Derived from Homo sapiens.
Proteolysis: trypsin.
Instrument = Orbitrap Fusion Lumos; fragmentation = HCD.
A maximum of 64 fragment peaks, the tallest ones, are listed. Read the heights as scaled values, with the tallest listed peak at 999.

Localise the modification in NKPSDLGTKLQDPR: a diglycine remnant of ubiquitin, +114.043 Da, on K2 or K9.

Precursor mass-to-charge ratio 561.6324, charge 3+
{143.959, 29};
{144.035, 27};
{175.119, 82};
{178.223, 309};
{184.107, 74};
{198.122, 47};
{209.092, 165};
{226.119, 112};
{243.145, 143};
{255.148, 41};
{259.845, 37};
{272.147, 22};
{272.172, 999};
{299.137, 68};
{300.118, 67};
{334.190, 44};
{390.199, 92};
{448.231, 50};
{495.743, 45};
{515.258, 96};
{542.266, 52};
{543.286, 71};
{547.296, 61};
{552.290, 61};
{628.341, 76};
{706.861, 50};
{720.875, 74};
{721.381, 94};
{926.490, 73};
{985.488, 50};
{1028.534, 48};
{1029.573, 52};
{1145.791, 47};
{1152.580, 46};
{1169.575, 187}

The assignment to K9 agrees with b2 at 243.145 and y12^2 at 720.875, while the assignment to K2 does not. The modification is assigned to K9: NKPSDLGTK(+114.04)LQDPR.

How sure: secure
Explained peaks: 175.119 = y1 | 226.119 = b2-NH3 | 243.145 = b2 | 255.148 = y2-NH3 | 272.172 = y2 | 300.118 = int. PSD | 515.258 = y4 | 628.341 = y5 | 720.875 = y12^2 | 721.381 = y12^2+i